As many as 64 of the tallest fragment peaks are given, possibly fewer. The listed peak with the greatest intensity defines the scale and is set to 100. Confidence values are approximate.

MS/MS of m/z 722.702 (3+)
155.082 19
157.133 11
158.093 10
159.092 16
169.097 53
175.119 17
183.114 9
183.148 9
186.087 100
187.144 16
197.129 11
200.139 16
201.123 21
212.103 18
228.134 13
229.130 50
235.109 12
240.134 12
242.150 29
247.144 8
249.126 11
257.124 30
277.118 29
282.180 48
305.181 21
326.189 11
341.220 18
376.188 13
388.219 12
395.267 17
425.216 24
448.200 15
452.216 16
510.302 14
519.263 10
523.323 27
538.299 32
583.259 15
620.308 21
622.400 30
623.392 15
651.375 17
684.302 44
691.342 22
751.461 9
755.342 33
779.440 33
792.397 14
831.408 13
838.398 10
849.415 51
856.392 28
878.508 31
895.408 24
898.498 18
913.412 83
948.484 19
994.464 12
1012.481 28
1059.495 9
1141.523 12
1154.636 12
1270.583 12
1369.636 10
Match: AGGAPAILQVFEVGTATMM(+15.99)SAK
Assignment confidence: 0.95
Mods: oxidation on M19 | Molecular formula: C94H156N24O30S2 | Intensity explained: 82% | Protein's organism: Cupriavidus metallidurans
Assigned peaks: 186.087: b3, 913.412: y9, 169.097: int AP, 849.415: y9-CH4SO, 229.130: a4, 282.180: int PAI, 684.302: y6, 755.342: y7, 779.440: b9, 538.299: b7, 878.508: b10, 257.124: b4, 277.118: int FE, 242.150: int LQ, 856.392: y8, 1012.481: y10, 523.323: int PAILQ, 425.216: b6, 895.408: y9-H2O, 691.342: y7-CH4SO, 305.181: y3, 201.123: y2-NH3, 620.308: y6-CH4SO, 948.484: y10-CH4SO, 341.220: int LQV, 651.375: b8, 395.267: int PAIL, 452.216: y4, 200.139: y2-H2O, 448.200: y9-H2O 2+, 623.392: a8, 583.259: y5, 510.302: a7, 792.397: y8-CH4SO, 376.188: int VFE, 228.134: int QV, 994.464: y10-H2O, 240.134: int APA, 1141.523: y11, 1270.583: y12-H2O, 388.219: y4-CH4SO, 249.126: int FE-CO, 158.093: a3, 519.263: y5-CH4SO, 1369.636: y13-H2O, 247.144: int VF

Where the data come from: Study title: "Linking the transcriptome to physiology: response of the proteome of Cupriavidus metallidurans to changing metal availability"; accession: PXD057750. Sample organism: Cupriavidus metallidurans CH34. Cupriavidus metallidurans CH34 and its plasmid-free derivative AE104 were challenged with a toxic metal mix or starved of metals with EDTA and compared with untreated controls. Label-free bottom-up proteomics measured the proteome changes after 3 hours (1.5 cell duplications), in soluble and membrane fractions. Sample details: medium: Tris-buffered mineral salt medium with sodium gluconate. The protease here was trypsin. Precursors were fragmented using HCD; instrument: Orbitrap Exploris 480.